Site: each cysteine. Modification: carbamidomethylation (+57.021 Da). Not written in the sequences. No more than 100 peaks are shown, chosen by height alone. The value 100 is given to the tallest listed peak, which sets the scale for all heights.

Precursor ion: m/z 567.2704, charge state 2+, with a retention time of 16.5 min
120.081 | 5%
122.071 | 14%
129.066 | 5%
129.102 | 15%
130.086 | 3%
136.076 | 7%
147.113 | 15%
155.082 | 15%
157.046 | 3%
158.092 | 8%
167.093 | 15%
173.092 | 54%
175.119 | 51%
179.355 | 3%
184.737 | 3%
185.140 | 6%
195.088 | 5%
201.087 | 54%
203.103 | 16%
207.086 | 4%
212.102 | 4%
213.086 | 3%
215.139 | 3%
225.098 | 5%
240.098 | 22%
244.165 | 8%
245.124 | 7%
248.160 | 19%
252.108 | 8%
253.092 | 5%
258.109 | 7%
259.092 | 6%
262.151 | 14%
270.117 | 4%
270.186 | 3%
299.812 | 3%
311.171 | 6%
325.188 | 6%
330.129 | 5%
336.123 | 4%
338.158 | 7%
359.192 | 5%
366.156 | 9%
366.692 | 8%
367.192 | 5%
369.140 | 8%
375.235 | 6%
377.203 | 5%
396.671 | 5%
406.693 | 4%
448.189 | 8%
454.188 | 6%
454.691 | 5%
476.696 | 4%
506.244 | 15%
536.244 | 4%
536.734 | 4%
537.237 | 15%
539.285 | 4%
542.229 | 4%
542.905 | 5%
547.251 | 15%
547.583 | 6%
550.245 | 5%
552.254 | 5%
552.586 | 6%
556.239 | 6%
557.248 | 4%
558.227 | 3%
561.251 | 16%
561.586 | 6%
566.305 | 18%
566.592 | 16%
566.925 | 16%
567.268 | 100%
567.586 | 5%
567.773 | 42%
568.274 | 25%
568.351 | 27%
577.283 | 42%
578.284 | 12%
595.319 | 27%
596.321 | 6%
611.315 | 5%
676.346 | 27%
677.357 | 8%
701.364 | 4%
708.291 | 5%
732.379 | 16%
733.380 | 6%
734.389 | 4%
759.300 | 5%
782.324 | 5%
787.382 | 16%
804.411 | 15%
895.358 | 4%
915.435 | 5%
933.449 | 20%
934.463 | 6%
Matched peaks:
ion	m/z
y1-18	129.10
y1-17	130.09
y1	147.11
a2	173.09
b2	201.09
y2	248.16
b3	330.13
y3-18	359.19
y3	377.20
y4	506.24
p^2+	567.27
p^2+ isotope	567.77
p^2+ 2nd isotope	568.27
y5	577.28
y5 isotope	578.28
y6	676.35
y7-17	787.38
y7	804.41
y8-18	915.44
y8	933.45
Peptide call: AEEQVAEETK 0.99
Mods: none
Elemental formula: C46H76N12O21
Monoisotopic mass: 1132.5248 Da
Precursor error: +1.3 ppm
Explained intensity: 43%
Cleavages seen: 8 of 9
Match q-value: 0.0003
Order taken from the database: A1-E2

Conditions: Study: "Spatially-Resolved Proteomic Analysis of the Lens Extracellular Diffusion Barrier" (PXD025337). The origin of the sample is Bos taurus. Conditions of this sample: material: lens cortex (laser capture microdissected). The protease here was trypsin. Instrument used: Q Exactive Plus. Fragmentation used: HCD.